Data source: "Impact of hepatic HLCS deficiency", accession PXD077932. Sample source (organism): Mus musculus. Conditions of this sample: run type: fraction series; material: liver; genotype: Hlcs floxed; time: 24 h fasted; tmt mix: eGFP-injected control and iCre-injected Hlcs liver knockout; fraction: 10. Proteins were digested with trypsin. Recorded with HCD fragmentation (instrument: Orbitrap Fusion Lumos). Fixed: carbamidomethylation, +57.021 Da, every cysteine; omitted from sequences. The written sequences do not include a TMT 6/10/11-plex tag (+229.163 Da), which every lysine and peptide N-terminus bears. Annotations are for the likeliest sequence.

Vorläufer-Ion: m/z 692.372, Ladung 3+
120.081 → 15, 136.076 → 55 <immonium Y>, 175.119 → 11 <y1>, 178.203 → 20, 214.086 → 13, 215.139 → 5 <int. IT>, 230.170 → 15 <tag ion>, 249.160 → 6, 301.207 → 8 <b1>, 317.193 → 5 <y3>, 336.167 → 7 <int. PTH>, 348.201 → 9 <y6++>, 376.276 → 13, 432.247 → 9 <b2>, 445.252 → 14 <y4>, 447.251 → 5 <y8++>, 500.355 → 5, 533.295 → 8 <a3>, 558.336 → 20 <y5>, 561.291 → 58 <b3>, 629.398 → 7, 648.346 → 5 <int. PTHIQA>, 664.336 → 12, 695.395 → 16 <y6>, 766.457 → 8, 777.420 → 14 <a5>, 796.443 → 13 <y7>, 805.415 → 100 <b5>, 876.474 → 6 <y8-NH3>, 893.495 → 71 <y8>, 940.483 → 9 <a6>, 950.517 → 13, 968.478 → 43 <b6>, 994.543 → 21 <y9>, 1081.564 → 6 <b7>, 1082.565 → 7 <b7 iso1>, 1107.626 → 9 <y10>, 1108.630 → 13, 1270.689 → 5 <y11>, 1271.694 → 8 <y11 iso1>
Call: AMEMLYITPTHIQAAR (very strong)
Formula: C89[13C]4H152N23[15N]O25S2
Monoisotopic mass: 2074.0906 Da
Matched intensity: 82%
Backbone bonds with an ion: 13 of 15
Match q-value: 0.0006
Organism: Mus musculus
Precursor neutral mass: 2074.094 Da
Peptide ends: one end was not made by the enzyme